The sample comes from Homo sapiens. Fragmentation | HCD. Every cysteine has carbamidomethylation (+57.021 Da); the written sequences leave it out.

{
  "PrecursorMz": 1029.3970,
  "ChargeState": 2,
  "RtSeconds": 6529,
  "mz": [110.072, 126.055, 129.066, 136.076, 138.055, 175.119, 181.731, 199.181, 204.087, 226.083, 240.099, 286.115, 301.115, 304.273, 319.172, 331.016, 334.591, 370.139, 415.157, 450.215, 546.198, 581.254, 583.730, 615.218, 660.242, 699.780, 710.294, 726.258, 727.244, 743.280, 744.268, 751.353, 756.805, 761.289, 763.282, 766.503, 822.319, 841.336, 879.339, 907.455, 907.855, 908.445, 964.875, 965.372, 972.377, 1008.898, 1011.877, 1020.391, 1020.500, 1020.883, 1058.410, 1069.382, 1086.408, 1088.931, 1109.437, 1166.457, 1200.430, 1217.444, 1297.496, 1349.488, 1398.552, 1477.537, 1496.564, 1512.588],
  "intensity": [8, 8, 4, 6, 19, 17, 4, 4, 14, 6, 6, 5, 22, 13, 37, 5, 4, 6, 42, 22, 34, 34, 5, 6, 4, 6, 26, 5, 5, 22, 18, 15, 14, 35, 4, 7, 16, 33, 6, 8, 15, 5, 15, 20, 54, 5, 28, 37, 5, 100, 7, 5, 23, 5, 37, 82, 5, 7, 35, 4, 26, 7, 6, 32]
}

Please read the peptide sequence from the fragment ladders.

The precursor sits at m/z 1029.3970 with charge 2+, so the neutral mass is 2056.779 Da.

y ladder as read from the C-terminus, with water plus a proton (19.018) as the base:
y1 175.119: +156.101 = R
y3 319.172: +144.053 = a gap that could be G + S
y4 450.215: +131.043 = M
y5 581.254: +131.039 = M
y6 710.294: +129.040 = E
y7 841.336: +131.042 = M
y8 972.377: +131.041 = M
y9 1109.437: +137.060 = H
y10 1166.457: +57.020 = G
y11 1297.496: +131.039 = M
y12 1398.552: +101.056 = T
y13 1512.588: +114.036 = N
Interval from the last y ion to the full peptide (MH+): 545.20 = residues left unassigned

b-ion series, N-terminus onward, starting at 1.007 (a proton):
b ion 301.115: +300.108 = a gap that could be H + Y, or N + W
b ion 415.157: +114.042 = N
b ion 546.198: +131.041 = M
b ion 660.242: +114.044 = N
b ion 761.289: +101.047 = T
b ion 1086.408: +325.119 = residues left unassigned
b ion 1217.444: +131.036 = M
b ion 1477.537: +260.093 = a gap that could be E + M

That gives [300.108]NMNTMGHMMEMM[144.053]R; these steps do not settle the rest.

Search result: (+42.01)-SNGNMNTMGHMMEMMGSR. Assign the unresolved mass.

300.108: (+42.01)-SNG, 300.107 by calculation
144.053: GS, 144.053 by calculation
Total: 2056.772 Da calculated, 2056.779 Da from the precursor.

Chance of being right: 99%
Labelled peaks:
* 175.119 = y1+
* 319.172 = y3+
* 450.215 = y4+
* 581.254 = y5+
* 710.294 = y6+
* 841.336 = y7+
* 972.377 = y8+
* 1109.437 = y9+
* 1166.457 = y10+
* 583.730 = y10++
* 1297.496 = y11+
* 1398.552 = y12+
* 699.780 = y12++
* 1512.588 = y13+
* 756.805 = y13++
* 822.319 = y14++
* 879.339 = y15++
* 907.855 = y16++
* 964.875 = y17++
* 301.115 = b3+
* 415.157 = b4+
* 546.198 = b5+
* 660.242 = b6+
* 761.289 = b7+
* 1086.408 = b10+
* 1217.444 = b11+
* 1477.537 = b13+
* 226.083 = b2-H2O+
* 743.280 = b7-H2O+
* 744.268 = b7-NH3+
* 1069.382 = b10-NH3+
* 1200.430 = b11-NH3+
* 1058.410 = a10+
* 1020.391 = parent-H2O++
* 1020.883 = parent-NH3++
* 286.115 = internal-NGN
* 110.072 = imm. H
* 965.372 = y17++ iso1